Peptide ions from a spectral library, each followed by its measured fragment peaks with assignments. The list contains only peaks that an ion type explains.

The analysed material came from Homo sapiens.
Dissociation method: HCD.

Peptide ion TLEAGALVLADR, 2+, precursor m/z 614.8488
peak 173.0923 / 3 int. EA-CO
peak 175.1185 / 14 y1
peak 187.1437 / 100 a2
peak 201.0870 / 3 int. EA
peak 215.1388 / 49 b2
peak 243.1334 / 4 int. LE
peak 290.1454 / 5 y2
peak 344.1814 / 19 b3
peak 361.1845 / 10 y3
peak 415.2177 / 4 b4
peak 454.2312 / 4 b5-H2O
peak 474.2664 / 24 y4
peak 543.2769 / 3 b6
peak 573.3343 / 32 y5
peak 638.3505 / 3 b7-H2O
peak 686.4181 / 32 y6
peak 757.4567 / 14 y7
peak 814.4760 / 59 y8
peak 885.5128 / 60 y9
peak 996.5401 / 7 y10-H2O
peak 1014.5557 / 83 y10
How sure: secure, 99%

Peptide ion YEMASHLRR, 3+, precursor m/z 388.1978
peak 102.0553 / 4 Imm-E
peak 104.0531 / 6 Imm-M
peak 110.0715 / 6 Imm-H
peak 112.0871 / 7 Imm-R-NH3
peak 136.0755 / 100 Imm-Y
peak 157.1080 / 4 y1-H2O
peak 158.0921 / 5 y1-NH3
peak 175.1187 / 25 y1
peak 265.1179 / 18 a2
peak 282.6714 / 4 y4-NH3++
peak 291.1841 / 5 y4++
peak 293.1123 / 4 b2
peak 326.1873 / 5 y5-NH3++
peak 334.7003 / 5 y5++
peak 370.2194 / 11 y6++
peak 427.2267 / 4 y7-NH3++
peak 427.2759 / 4 y3-NH3
peak 435.7392 / 43 y7++
peak 491.2551 / 10 y8-H2O++
peak 500.2604 / 23 y8++
peak 564.3362 / 4 y4-NH3
peak 651.3675 / 7 y5-NH3
peak 722.4046 / 7 y6-NH3
How sure: secure, 99%

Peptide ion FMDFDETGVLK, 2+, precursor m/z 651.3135
peak 120.0821 / 73 Imm-F
peak 129.1034 / 4 y1-H2O
peak 130.0880 / 4 y1-NH3
peak 147.1139 / 7 y1
peak 251.1232 / 100 a2
peak 260.1983 / 21 y2
peak 279.1177 / 9 b2
peak 394.1459 / 20 b3
peak 416.2910 / 14 y4
peak 507.1770 / 5 int. DFDE
peak 517.3400 / 19 y5
peak 646.3819 / 8 y6
peak 761.4068 / 25 y7
peak 908.4764 / 22 y8
peak 1023.5165 / 74 y9
peak 1154.5563 / 15 y10
How sure: secure, 99%

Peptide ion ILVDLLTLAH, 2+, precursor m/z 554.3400
peak 86.0968 / 100 Imm-L/I
peak 110.0715 / 8 Imm-H
peak 156.0768 / 9 y1
peak 185.1281 / 2 int. LA
peak 185.1648 / 9 int. LV-CO
peak 199.1803 / 31 a2
peak 213.1584 / 9 int. LV
peak 215.1384 / 4 int. LT
peak 227.1135 / 6 y2
peak 227.1752 / 22 b2
peak 328.1867 / 5 int. LVD
peak 340.1984 / 2 y3
peak 342.2019 / 2 int. DLL
peak 441.2451 / 4 y4
peak 782.4380 / 5 y7
peak 881.5000 / 8 y8
How sure: secure, 99%

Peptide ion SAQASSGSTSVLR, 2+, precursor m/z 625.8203
peak 101.0711 / 100 Imm-Q
peak 131.0813 / 32 a2
peak 159.0759 / 38 b2
peak 175.1187 / 47 y1
peak 200.1022 / 23 int. AQ
peak 269.1236 / 13 b3-H2O
peak 287.1346 / 45 b3
peak 288.2026 / 15 y2
peak 358.1709 / 18 b4
peak 474.3023 / 6 y4
peak 537.7801 / 26 y11-H2O++
peak 575.3518 / 8 y5
peak 719.4042 / 39 y7
peak 806.4366 / 48 y8
peak 893.4665 / 92 y9
peak 964.5032 / 81 y10
How sure: secure, 99%

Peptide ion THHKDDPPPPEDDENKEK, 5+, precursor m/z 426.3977
peak 147.1128 / 11 y1
peak 199.1084 / 16 int. PE-CO
peak 227.1027 / 11 int. PE
peak 239.1138 / 23 b2
peak 258.1448 / 5 y2-H2O
peak 276.1574 / 5 y2
peak 277.7963 / 14 b7+++
peak 310.1482 / 13 b5++
peak 367.6652 / 20 b6++
peak 381.6865 / 3 y6++
peak 407.1865 / 14 b7-H2O++
peak 416.1915 / 100 b7++
peak 439.1991 / 5 y7++
peak 457.1590 / 3 int. PEDD
peak 464.7180 / 46 b8++
peak 494.7157 / 10 y8-H2O++
peak 503.7201 / 5 y8++
peak 518.2905 / 4 y4
peak 543.2386 / 3 y9-H2O++
peak 552.2456 / 64 y9++
peak 600.7751 / 9 y10++
peak 619.2952 / 5 b5
peak 647.3340 / 4 y5
peak 716.3187 / 5 b6-H2O
peak 831.3695 / 4 b7
peak 877.3889 / 15 y7
peak 1006.4305 / 15 y8
How sure: secure, 99%